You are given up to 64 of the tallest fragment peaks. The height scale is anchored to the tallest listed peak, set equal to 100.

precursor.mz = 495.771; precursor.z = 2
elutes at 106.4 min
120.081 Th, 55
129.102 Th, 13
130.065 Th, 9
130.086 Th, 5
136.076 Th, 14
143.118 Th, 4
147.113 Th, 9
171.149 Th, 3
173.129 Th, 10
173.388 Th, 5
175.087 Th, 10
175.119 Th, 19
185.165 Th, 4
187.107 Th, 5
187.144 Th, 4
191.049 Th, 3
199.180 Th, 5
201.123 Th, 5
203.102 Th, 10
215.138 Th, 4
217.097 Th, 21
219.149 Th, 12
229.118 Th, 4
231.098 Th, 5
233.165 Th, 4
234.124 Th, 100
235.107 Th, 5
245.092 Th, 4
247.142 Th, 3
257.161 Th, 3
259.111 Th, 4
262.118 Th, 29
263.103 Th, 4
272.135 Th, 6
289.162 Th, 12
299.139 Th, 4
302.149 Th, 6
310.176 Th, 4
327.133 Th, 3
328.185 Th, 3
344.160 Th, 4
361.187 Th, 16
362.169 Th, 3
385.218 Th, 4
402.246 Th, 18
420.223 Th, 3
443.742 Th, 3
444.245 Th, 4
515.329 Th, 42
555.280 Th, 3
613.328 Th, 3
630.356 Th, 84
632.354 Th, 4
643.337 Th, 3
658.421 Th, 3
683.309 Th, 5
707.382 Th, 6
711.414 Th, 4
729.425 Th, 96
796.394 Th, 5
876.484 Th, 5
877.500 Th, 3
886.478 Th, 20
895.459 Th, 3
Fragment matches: y1 +R at 175.119, y2 +N at 289.162, y3 +I at 402.246, y4 +L at 515.329, y5 +D at 630.356, y6 +V at 729.425, b2 +NF at 262.118, b3 +V at 361.187, y2-NH3 at 272.135, y3-NH3 at 385.218, y5-NH3 at 613.328, y6-H2O at 711.414, b2-NH3 at 245.092, b3-NH3 at 344.160, a2 at 234.124, int. DL-CO at 201.123, int. FV-CO at 219.149, int. DL at 229.118, int. FV at 247.142, int. VDL at 328.185, int. FVD at 362.169, imm. F at 120.081
First choice: NFVDLINR
How sure: confident, 99%
Molecular formula: C44H71N13O13
Monoisotopic mass: 989.5294 Da
Share of listed intensity explained: 68%
Backbone bonds with an ion: 6 of 7
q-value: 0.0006
Precursor neutral mass: 989.527 Da
Stretches of unproven order: N1-F2

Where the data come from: The digestion used trypsin. These are HCD spectra acquired on Orbitrap Fusion.